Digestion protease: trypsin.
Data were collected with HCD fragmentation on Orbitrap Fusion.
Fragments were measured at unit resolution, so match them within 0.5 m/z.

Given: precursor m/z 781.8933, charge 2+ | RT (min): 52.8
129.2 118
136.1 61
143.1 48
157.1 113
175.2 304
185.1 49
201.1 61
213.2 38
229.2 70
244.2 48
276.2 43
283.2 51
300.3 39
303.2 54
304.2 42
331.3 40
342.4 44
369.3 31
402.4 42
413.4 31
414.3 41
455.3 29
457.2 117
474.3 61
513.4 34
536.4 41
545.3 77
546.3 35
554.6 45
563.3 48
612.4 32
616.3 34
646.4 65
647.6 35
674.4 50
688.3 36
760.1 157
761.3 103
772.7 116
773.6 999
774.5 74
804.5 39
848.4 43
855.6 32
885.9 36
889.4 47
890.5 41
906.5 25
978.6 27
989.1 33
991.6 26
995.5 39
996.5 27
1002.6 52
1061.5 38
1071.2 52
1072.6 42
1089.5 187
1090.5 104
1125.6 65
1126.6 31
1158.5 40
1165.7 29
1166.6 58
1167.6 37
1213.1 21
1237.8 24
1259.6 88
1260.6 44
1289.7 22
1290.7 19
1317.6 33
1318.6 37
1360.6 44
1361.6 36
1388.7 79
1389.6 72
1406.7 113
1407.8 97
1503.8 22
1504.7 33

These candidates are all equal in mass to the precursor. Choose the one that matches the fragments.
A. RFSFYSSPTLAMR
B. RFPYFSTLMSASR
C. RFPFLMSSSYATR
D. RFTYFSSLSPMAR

D, RFTYFSSLSPMAR. Matching b and y ions: 7 for A, 5 for B, 7 for C and 16 for D.

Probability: 99%
Ion assignments: {"a1": 129.2, "immonium Y": 136.1, "y1-H2O": 157.1, "y1": 175.2, "y2-NH3": 229.2, "a2": 276.2, "b2": 304.2, "y4-NH3": 457.2, "y4": 474.3, "y6": 674.4, "p-H2O²⁺": 772.7, "y8": 848.4, "b7": 889.4, "y9-NH3": 978.6, "y9": 995.5, "y9 isotope": 996.5, "b8": 1002.6, "a9": 1061.5, "b9-NH3": 1072.6, "b9": 1089.5, "b9 isotope": 1090.5, "y11": 1259.6, "y11 isotope": 1260.6, "a11": 1289.7, "b11": 1317.6, "y12": 1406.7, "y12 isotope": 1407.8}